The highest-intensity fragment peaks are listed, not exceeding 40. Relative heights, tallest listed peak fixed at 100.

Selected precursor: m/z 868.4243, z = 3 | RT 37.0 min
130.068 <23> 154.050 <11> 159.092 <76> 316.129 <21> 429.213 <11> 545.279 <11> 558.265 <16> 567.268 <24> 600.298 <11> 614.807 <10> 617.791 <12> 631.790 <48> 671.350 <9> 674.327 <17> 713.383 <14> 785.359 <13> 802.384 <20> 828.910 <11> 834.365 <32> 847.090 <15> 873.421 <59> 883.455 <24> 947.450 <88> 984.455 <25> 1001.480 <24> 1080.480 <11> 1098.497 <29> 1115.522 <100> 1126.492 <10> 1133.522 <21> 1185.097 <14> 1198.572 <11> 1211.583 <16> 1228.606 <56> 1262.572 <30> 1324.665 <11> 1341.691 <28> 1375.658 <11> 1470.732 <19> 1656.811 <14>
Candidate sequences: {"SM(ox)GGKEDLIWELLNQAQEH(cam)FGK": "65%", "SM(ox)GGKEDLIWELLNQAQEHFGK(cam)": "5%", "something unlisted": "30%"}
Neutral mass: 2602.251 Da
Identified fragments, taking the likeliest candidate: 545.279 (y4), 674.327 (y5), 802.384 (y6), 873.421 (y7), 1001.480 (y8), 1115.522 (y9), 558.265 (y9^2+), 1228.606 (y10), 614.807 (y10^2+), 1341.691 (y11), 671.350 (y11^2+), 1470.732 (y12), 1656.811 (y13), 828.910 (y13^2+), 1185.097 (y20^2+), 834.365 (b8), 947.450 (b9), 1133.522 (b10), 567.268 (b10^2+), 1262.572 (b11), 631.790 (b11^2+), 1375.658 (b12), 785.359 (y6-NH3), 984.455 (y8-NH3), 1098.497 (y9-NH3), 1211.583 (y10-NH3), 1324.665 (y11-NH3), 883.455 (b9-CH4SO), 1198.572 (b11-CH4SO), 847.090 (p-CH4SO^3+), 316.129 (int. WE), 429.213 (int. IWE), 159.092 (imm. W)

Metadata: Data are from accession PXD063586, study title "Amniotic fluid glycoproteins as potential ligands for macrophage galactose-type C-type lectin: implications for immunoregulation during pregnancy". Organism: Homo sapiens. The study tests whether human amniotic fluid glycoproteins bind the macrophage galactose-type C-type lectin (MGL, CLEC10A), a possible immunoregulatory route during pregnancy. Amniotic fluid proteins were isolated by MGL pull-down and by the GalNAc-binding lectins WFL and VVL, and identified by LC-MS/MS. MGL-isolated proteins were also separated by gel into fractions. Proteins were subjected to digestion with trypsin. MS/MS acquired on Orbitrap Exploris 480.